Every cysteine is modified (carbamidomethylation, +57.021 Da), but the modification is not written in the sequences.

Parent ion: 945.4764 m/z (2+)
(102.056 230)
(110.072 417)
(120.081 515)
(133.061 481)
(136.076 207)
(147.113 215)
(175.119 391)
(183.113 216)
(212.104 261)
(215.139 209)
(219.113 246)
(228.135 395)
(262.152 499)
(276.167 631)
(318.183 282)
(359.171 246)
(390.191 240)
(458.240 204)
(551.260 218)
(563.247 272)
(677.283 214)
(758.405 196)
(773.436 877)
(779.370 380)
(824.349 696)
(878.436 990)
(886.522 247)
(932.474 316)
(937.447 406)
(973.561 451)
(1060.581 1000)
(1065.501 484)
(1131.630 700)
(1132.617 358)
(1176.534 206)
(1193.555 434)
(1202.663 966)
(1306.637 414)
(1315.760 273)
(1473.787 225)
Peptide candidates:
1) LNAGDLLQQIFNGDDTR (high)
Modified residues: none | Calculated mass: 1888.9279 Da | Error: +5.5 ppm | Observed mass: 1888.938 Da | Order not shown by the fragments: L1-N2, A3-L6, G13-D15
Peak assignments:
(102.056 230) "?"
(110.072 417) "?"
(120.081 515) "immonium F"
(133.061 481) "?"
(136.076 207) "?"
(147.113 215) "?"
(175.119 391) "y1"
(183.113 216) "?"
(212.104 261) "?"
(215.139 209) "?"
(219.113 246) "?"
(228.135 395) "b2"
(262.152 499) "?"
(276.167 631) "y2"
(318.183 282) "?"
(359.171 246) "?"
(390.191 240) "?"
(458.240 204) "?"
(551.260 218) "?"
(563.247 272) "y5"
(677.283 214) "y6"
(758.405 196) "?"
(773.436 877) "?"
(779.370 380) "?"
(824.349 696) "y7"
(878.436 990) "?"
(886.522 247) "?"
(932.474 316) "?"
(937.447 406) "y8"
(973.561 451) "?"
(1060.581 1000) "?"
(1065.501 484) "y9"
(1131.630 700) "?"
(1132.617 358) "?"
(1176.534 206) "y10-NH3"
(1193.555 434) "y10"
(1202.663 966) "?"
(1306.637 414) "y11"
(1315.760 273) "?"
(1473.787 225) "?"

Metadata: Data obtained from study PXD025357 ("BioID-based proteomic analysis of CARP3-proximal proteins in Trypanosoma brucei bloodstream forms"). The sample under study is from Trypanosoma brucei. Experimental condition: material: cells; time: bloodstream form. The digestion used trypsin. These spectra were measured on Q Exactive. Processing: isotope clusters collapsed and converted to charge 1; other peaks left as measured.